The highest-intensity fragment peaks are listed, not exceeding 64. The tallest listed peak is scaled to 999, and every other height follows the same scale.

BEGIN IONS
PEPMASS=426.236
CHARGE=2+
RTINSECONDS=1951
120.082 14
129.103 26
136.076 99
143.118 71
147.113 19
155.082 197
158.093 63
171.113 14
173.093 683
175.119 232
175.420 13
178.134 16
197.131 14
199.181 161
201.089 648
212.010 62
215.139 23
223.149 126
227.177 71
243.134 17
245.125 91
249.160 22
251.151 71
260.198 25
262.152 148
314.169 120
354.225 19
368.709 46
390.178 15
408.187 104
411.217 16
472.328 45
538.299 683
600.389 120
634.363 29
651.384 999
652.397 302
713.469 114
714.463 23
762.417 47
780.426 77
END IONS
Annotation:
- y1 +R, 175.119
- y2 +S, 262.152
- y4 +LY, 538.299
- y5 +L, 651.384
- y6 +E, 780.426
- b2 +AE, 201.089
- b3 +L, 314.169
- y1-NH3, 158.093
- y2-NH3, 245.125
- y3-NH3, 408.187
- y5-NH3, 634.363
- y6-H2O, 762.417
- a2, 173.093
- int(LL-CO), 199.181
- int(EL-CO), 215.139
- int(LL), 227.177
- int(EL), 243.134
- imm(Y), 136.076
Top candidate: AELLYSR
Confidence in the match: secure, 99%
Not ruled out: -
Modifications: none
Explained intensity: 76%
Backbone bonds with an ion: 5 of 6
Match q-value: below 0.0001
Protein's organism: Brucella abortus
Residues whose order the peaks leave open: L4-Y5

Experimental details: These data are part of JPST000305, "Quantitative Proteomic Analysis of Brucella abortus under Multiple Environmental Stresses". The sample originates from Brucella abortus. Proteolysis: trypsin. The peptides were measured on Q Exactive.